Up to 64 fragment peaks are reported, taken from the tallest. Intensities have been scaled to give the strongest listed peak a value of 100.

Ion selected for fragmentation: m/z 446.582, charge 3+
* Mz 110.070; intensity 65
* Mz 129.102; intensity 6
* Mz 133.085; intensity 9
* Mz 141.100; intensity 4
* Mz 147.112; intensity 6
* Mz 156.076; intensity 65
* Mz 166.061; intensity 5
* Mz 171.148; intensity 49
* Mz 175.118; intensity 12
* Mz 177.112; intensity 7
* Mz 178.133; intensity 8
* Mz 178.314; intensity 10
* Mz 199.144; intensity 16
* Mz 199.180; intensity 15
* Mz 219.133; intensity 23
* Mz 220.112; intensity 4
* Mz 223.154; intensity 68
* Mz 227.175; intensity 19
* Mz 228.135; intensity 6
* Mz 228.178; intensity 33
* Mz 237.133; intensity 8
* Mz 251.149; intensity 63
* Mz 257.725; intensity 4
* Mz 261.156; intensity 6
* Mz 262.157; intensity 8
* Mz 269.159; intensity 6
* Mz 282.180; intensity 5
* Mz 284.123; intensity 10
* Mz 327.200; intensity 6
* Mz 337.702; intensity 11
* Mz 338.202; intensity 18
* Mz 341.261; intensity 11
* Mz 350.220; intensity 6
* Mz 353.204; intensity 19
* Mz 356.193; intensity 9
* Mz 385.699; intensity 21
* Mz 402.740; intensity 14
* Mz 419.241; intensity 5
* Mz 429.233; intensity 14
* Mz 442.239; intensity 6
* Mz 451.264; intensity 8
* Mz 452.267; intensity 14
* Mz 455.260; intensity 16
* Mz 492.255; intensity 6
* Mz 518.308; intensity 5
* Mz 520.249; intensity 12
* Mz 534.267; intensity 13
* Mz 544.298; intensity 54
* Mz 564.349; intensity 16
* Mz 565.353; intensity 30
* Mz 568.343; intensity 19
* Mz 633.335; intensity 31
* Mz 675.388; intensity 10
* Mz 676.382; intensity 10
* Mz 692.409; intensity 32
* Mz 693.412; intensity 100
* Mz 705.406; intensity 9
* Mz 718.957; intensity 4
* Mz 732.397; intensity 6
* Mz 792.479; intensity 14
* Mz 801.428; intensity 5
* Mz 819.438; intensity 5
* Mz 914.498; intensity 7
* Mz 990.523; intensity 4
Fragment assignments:
ion	m/z
immonium H	110.070
y1	156.076
y4-H2O²⁺	219.133
a2	223.154
y4²⁺	228.135
VH internal	237.133
b2	251.149
y2	269.159
LPA internal	282.180
PAD internal	284.123
VHI internal	350.220
y6²⁺	353.204
y3	356.193
b7²⁺	385.699
y7²⁺	402.740
b4	419.241
b8²⁺	442.239
y4	455.260
PADVH internal	520.249
b5	534.267
y10²⁺	544.298
y5	568.343
b6	633.335
y6	705.406
y9	990.523
Best match: HLPADVHIVSIH
Assignment confidence: 99%
Mods: none | Theoretical neutral mass: 1336.7252 Da | Bonds covered: 10 of 11 | Measured neutral mass: 1336.724 Da | Peptide ends: one end was not made by the enzyme

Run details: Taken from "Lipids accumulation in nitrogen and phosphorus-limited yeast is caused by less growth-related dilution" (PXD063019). Species in the dataset: Yarrowia lipolytica and Rhodotorula toruloides. Recorded for this sample: strain: IFO0880; material: cells; method: label-free data-dependent acquisition, Orbitrap Fusion Lumos. Enzymatic digestion was performed using trypsin. Frag. method: HCD.